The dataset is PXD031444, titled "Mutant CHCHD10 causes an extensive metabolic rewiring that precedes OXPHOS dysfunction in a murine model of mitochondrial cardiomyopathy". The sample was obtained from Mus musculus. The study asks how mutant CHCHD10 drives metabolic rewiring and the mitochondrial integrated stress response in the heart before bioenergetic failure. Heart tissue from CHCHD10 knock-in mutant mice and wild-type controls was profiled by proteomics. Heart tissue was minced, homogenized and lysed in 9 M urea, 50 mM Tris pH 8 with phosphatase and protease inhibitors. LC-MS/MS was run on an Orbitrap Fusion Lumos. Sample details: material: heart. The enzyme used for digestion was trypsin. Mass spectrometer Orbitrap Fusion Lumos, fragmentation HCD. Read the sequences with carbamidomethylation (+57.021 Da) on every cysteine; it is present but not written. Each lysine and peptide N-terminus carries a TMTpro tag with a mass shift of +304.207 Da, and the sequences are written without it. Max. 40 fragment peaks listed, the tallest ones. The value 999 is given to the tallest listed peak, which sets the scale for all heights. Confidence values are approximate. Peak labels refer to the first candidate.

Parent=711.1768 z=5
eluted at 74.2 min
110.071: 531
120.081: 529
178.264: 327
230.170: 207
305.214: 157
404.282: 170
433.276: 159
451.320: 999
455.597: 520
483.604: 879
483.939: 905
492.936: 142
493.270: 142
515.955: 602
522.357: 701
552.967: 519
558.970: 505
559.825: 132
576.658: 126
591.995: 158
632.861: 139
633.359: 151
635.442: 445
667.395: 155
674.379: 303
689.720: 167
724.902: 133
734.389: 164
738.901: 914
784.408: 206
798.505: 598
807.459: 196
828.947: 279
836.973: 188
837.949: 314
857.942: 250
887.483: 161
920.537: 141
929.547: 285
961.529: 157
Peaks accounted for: 451.320 (y(1) +K) | 522.357 (y(2) +A) | 635.442 (y(3) +L) | 798.505 (y(4) +Y) | 929.547 (y(5) +M) | 784.408 (y(11)++) | 857.942 (y(12)++ +F) | 433.276 (b(1) +Q) | 632.861 (b(8)++) | 110.071 (immonium H) | 120.081 (immonium F) | 305.214 (tag ion) | 633.359 (b(8)++ M+1)
First choice: QVQRPGFFM(ox)EPTVFTGVEDHMYLAK, probability 90%
Formula: C150[13C]14H249N35[15N]4O44S2
Protein: Mitochondrial 10-formyltetrahydrofolate dehydrogenase (Aldh1l2, Q8K009)
Residues: 799-823
Neutral mass: 3550.848 Da